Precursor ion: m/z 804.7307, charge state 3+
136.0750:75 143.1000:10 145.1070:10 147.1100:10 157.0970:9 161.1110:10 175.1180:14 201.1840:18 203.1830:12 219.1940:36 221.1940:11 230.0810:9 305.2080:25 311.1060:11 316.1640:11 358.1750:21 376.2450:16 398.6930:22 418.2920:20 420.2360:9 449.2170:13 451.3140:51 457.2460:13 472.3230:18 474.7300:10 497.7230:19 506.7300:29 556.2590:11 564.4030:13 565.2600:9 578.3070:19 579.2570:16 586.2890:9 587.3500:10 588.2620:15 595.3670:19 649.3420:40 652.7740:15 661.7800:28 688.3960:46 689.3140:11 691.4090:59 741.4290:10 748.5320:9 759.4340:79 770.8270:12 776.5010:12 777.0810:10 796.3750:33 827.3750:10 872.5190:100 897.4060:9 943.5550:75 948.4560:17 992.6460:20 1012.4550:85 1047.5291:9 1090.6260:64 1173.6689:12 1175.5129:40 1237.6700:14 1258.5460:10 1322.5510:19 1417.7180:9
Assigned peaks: {"175.1180": "y1 +R", "472.3230": "y4 +LLA", "587.3500": "y5 +D", "688.3960": "y6 +T", "759.4340": "y7 +A", "872.5190": "y8 +L", "943.5550": "y9 +A", "1090.6260": "y10 +F", "1237.6700": "y11 +M[+15.9949]", "376.2450": "b1 +[+304.2054]-A", "578.3070": "b3 +SD", "649.3420": "b4 +A", "796.3750": "b5 +M[+15.9949]", "1012.4550": "b7 +TD", "1175.5129": "b8 +Y", "1322.5510": "b9 +M[+15.9949]", "741.4290": "y7-H2O", "948.4560": "b7-CH4SO", "1258.5460": "b9-CH4SO", "311.1060": "int YM[+15.9949]", "136.0750": "Y immonium"}
Potential peptides:
1. [+304.2054]-ASDAM[+15.9949]TDYM[+15.9949]FALATDLLAR | 99%
Modified residues: an iTRAQ 8-plex tag on the N-terminus, oxidation on M5 and oxidation on M9; Molecular formula: C97[13C]7H166N25[15N]O35S2; Monoisotopic mass: 2411.1656 Da; Mass error: +2.0 ppm; Share of listed intensity explained: 53%; Backbone bonds with an ion: 14 of 18; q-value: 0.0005; Protein match: Methyltransferase domain-containing protein (PTTT1_LOCUS41495, A0A8J9SFU0); Order taken from the database: S2-D3, T6-D7, L16-A18

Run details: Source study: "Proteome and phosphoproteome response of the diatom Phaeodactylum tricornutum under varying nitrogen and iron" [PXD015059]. Sample: Phaeodactylum tricornutum. Sample conditions: material: cells. The peptides result from digestion with trypsin. Instrument for these spectra: LTQ Orbitrap Velos.